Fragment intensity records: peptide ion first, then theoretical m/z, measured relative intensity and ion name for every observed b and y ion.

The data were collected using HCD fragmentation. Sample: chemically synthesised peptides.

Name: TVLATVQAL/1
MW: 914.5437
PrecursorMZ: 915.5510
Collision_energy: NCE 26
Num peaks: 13
132.102 5 y1+
201.123 25 b2+
314.207 40 b3+
331.198 55 y3+
385.245 62 b4+
430.266 22 y4+
486.292 80 b5+
531.314 27 y5+
585.361 75 b6+
602.351 22 y6+
713.419 60 b7+
715.435 25 y7+
784.456 100 b8+

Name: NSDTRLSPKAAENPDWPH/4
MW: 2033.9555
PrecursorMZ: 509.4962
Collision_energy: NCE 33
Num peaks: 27
156.077 100 y1+
202.082 8 b2+
253.130 81 y2+
317.109 2 b3+
326.148 72 y5++
436.217 11 b8++
439.209 22 y3+
450.214 2 y12+++
462.232 2 b13+++
500.265 3 b9++
535.783 6 b10++
554.236 21 y4+
571.302 5 b11++
573.625 4 y15+++
582.775 2 y10++
611.967 2 y16+++
627.303 9 b17+++
631.302 2 y11++
635.823 7 b12++
640.978 5 y17+++
651.289 35 y5+
692.844 8 b13++
765.331 3 y6+
774.374 12 b7+
871.427 3 b8+
999.522 2 b9+
1070.559 2 b10+

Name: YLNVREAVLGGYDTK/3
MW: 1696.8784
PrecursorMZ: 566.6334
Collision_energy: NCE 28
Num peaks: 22
147.113 5 y1+
248.160 26 y2+
277.155 11 b2+
363.187 4 y3+
377.193 7 y7++
388.208 3 b6++
391.198 3 b3+
423.727 8 b7++
473.261 4 b8++
526.251 4 y4+
583.272 11 y5+
604.817 5 y11++
640.294 66 y6+
654.351 9 y12++
711.373 100 y13++
753.378 35 y7+
767.915 27 y14++
775.410 3 b6+
846.447 21 b7+
852.446 4 y8+
945.515 38 b8+
1058.599 2 b9+

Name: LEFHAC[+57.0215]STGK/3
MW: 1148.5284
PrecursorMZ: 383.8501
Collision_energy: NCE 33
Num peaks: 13
147.113 43 y1+
204.134 56 y2+
243.134 8 b2+
264.134 1 b4++
305.182 21 y3+
380.674 100 y7++
392.214 26 y4+
454.208 18 y8++
518.729 5 y9++
552.245 34 y5+
623.282 83 y6+
760.341 21 y7+
907.409 1 y8+

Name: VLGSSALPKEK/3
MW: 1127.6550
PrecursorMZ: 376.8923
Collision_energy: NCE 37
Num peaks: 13
147.113 7 y1+
213.160 5 b2+
251.155 3 y4++
276.155 30 y2+
307.697 1 y5++
386.732 2 y7++
404.250 17 y3+
501.303 100 y4+
614.387 13 y5+
685.424 8 y6+
772.456 6 y7+
859.488 1 y8+
916.510 3 y9+

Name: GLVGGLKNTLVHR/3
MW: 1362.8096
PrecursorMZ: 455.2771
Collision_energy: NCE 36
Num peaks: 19
171.113 30 b2+
175.119 47 y1+
206.127 2 y3++
270.181 3 b3+
312.178 34 y2+
327.203 4 b4+
411.246 53 y3+
434.262 22 y7++
490.804 4 y8++
519.314 7 y9++
524.330 26 y4+
547.825 44 y10++
597.359 20 y11++
625.378 41 y5+
739.421 100 y6+
840.494 3 b9+
867.516 31 y7+
1037.621 1 y9+
1094.643 3 y10+

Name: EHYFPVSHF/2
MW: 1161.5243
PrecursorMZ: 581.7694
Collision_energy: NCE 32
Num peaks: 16
166.086 6 y1+
245.126 2 y4++
267.109 100 b2+
303.145 52 y2+
390.177 48 y3+
430.172 70 b3+
489.246 6 y4+
499.230 6 b8++
517.248 16 y8++
577.241 19 b4+
586.298 95 y5+
674.293 2 b5+
733.367 43 y6+
773.362 4 b6+
860.394 6 b7+
896.430 35 y7+

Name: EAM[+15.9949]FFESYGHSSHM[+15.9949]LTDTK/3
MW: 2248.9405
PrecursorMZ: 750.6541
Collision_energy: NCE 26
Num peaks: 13
147.113 7 y1+
201.087 7 b2+
248.160 74 y2+
348.122 26 b3+
615.283 15 y11++
696.814 15 y12++
740.330 59 y13++
804.852 81 y14++
878.386 100 y15++
951.920 89 y16++
1001.901 19 b17++
1025.438 19 y17++
1035.478 7 y9+

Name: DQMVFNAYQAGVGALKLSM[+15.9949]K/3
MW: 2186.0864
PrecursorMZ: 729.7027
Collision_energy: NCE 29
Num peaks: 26
147.113 10 y1+
244.093 100 b2+
294.148 3 y2+
375.133 49 b3+
381.180 6 y3+
474.202 12 b4+
494.264 5 y4+
510.300 4 y10++
545.818 3 y11++
609.847 5 y12++
621.270 2 b5+
622.359 7 y5+
691.379 16 y13++
726.898 15 y14++
735.443 4 y6+
783.919 29 y15++
806.480 2 y7+
857.453 88 y16++
863.502 15 y8+
906.987 37 y17++
962.570 4 y9+
972.508 43 y18++
1019.592 12 y10+
1090.629 11 y11+
1218.688 6 y12+
1381.751 3 y13+

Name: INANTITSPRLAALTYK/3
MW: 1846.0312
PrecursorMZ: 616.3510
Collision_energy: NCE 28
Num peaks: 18
147.113 5 y1+
228.134 27 b2+
299.171 8 b3+
310.176 7 y2+
411.224 4 y3+
516.814 2 y9++
560.330 6 y10++
610.854 24 y11++
667.396 24 y12++
717.919 30 y13++
718.915 4 b14++
774.941 38 y14++
810.459 100 y15++
850.970 7 b16++
867.481 63 y16++
1032.620 2 y9+
1119.652 1 y10+
1220.700 3 y11+

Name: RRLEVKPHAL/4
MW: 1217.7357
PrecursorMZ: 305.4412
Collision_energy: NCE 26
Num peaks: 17
132.102 14 y1+
157.108 4 b2++
203.139 5 y2+
213.650 2 b3++
219.129 1 y4++
278.172 65 b4++
327.706 7 b5++
332.711 1 y6++
339.542 100 b8+++
363.221 37 b9+++
391.753 10 b6++
437.251 15 y4+
440.280 2 b7++
508.809 2 b8++
555.336 1 b4+
565.346 1 y5+
654.405 1 b5+

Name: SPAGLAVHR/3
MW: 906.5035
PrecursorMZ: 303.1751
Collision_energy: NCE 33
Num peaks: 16
156.593 11 y2++
175.119 85 y1+
185.092 8 b2+
206.127 5 y3++
241.645 6 y4++
256.129 3 b3+
298.187 6 y5++
312.178 67 y2+
313.151 4 b4+
326.698 5 y6++
362.217 2 y7++
411.246 53 y3+
482.283 100 y4+
595.367 11 y5+
652.389 28 y6+
723.426 16 y7+

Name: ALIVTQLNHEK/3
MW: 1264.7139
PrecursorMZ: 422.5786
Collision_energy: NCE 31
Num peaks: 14
147.113 84 y1+
185.128 60 b2+
276.155 13 y2+
298.213 5 b3+
384.704 12 y6++
413.214 24 y3+
435.227 68 y7++
484.762 44 y8++
527.257 31 y4+
541.304 25 y9++
640.341 48 y5+
768.400 27 y6+
869.448 100 y7+
968.516 18 y8+